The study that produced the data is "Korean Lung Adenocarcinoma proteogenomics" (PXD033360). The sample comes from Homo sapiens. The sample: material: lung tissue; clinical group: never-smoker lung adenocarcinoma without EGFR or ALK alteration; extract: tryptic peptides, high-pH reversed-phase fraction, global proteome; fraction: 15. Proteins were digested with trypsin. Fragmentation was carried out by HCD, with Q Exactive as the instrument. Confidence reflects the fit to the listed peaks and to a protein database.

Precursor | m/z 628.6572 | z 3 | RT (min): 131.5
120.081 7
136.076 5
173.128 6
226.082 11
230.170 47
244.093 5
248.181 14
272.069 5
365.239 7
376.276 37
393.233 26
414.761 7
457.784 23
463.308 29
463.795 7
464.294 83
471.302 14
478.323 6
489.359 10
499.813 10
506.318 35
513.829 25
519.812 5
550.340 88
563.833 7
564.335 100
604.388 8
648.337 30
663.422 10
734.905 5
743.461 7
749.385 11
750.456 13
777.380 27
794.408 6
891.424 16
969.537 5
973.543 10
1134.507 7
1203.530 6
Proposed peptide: [TMT6plex]-YIC[Carbamidomethyl]E[Dehydrated]NQDSISSK[TMT6plex], very likely, 90%
Molecular formula: C75[13C]8H132N18[15N]2O27S
Error: -0.2 ppm
Matched intensity: 54%
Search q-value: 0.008
Neutral mass: 1882.950 Da
Residues whose order the peaks leave open: C3-E4, Q6-D7
Labelled peaks: y3 at 550.340 | cleaved tag at 230.170 | y1 at 376.276 | b2 at 506.318 | b3-H2O at 648.337 | y2 at 463.308 | b4 at 777.380 | b1 at 393.233 | b5 at 891.424 | y5 at 750.456 | int(E[Dehydrated]N) at 226.082 | a4 at 749.385 | y4 at 663.422 | a1 at 365.239 | b7 at 1134.507 | a2 at 478.323 | b8-H2O at 1203.530 | int(C[Carbamidomethyl]E[Dehydrated]) at 272.069 | immonium Y at 136.076 | int(QD) at 244.093